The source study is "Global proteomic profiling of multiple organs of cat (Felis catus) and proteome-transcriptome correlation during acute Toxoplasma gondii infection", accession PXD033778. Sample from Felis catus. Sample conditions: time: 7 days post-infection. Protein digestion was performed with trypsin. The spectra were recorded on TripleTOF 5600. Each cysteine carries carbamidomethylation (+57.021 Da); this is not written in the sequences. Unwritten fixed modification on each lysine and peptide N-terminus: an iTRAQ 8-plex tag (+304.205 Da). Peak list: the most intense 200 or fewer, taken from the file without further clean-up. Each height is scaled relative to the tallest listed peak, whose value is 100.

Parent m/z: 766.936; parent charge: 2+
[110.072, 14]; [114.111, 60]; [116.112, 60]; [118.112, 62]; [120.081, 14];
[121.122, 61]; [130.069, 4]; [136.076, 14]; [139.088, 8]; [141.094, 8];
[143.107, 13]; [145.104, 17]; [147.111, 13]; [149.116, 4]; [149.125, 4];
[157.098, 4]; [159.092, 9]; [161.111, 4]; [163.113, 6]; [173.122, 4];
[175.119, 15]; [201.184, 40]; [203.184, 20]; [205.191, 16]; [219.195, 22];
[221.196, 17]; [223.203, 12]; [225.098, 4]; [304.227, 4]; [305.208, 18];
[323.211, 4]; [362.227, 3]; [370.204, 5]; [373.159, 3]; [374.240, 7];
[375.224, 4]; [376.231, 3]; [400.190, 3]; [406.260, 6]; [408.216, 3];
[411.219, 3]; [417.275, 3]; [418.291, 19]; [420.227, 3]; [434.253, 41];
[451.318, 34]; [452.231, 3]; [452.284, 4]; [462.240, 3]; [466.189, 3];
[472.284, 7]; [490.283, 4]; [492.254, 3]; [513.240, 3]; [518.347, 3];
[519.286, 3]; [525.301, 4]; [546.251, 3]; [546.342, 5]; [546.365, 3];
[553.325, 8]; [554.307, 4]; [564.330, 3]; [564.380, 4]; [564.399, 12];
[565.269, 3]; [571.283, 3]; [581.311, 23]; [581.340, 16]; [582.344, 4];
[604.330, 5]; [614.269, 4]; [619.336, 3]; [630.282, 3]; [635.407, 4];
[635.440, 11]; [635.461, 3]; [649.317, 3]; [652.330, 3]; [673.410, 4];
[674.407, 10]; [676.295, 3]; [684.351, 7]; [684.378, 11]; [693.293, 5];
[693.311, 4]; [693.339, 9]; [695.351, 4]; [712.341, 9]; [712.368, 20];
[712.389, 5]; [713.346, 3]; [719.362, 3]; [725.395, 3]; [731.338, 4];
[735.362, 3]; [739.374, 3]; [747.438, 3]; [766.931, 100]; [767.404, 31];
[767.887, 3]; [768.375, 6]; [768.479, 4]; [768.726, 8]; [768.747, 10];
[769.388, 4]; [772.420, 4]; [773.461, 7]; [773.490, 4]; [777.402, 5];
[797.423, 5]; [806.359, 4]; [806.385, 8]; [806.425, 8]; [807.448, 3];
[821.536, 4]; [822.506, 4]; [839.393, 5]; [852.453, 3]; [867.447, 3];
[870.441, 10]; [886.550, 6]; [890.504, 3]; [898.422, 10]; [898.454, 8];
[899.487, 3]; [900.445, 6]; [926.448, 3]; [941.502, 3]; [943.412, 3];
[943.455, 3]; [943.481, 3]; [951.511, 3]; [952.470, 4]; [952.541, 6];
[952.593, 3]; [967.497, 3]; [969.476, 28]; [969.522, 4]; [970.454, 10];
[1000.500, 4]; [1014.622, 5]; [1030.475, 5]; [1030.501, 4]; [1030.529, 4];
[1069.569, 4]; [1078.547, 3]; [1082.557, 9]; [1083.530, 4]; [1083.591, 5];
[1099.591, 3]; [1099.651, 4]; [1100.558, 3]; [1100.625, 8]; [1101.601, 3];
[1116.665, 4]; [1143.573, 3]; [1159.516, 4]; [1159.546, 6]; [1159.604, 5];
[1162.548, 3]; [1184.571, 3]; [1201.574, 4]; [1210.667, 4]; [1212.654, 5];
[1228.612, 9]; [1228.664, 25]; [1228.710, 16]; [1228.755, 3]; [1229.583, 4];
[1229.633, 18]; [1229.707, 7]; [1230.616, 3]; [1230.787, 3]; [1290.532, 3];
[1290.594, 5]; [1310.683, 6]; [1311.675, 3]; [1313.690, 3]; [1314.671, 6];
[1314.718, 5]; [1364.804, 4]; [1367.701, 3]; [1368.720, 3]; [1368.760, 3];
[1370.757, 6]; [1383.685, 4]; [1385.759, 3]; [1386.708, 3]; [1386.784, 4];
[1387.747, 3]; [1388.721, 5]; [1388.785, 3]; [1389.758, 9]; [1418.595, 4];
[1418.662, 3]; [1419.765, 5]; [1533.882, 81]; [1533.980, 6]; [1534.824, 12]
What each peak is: y1 = 451.318; y2 = 564.399; y3 = 635.440; y5 = 952.541; b1 = 434.253; b2 = 581.311; b3 = 712.368; b4 = 898.454; b5 = 969.476; b6 = 1082.557; a1 = 406.260; a2 = 553.325; a3 = 684.378; a4 = 870.441; W immonium = 159.092; tag reporter = 114.111; tag reporter = 116.112; tag reporter = 118.112; tag reporter = 121.122
Putative peptide: EFMWALK (very high, 98%)
Modified residues: only the fixed ones; Intensity explained: 28%; Cleavages seen: 6 of 6; From protein: Myotrophin (MTPN, A0ABI7WJ49); Order not shown by the fragments: none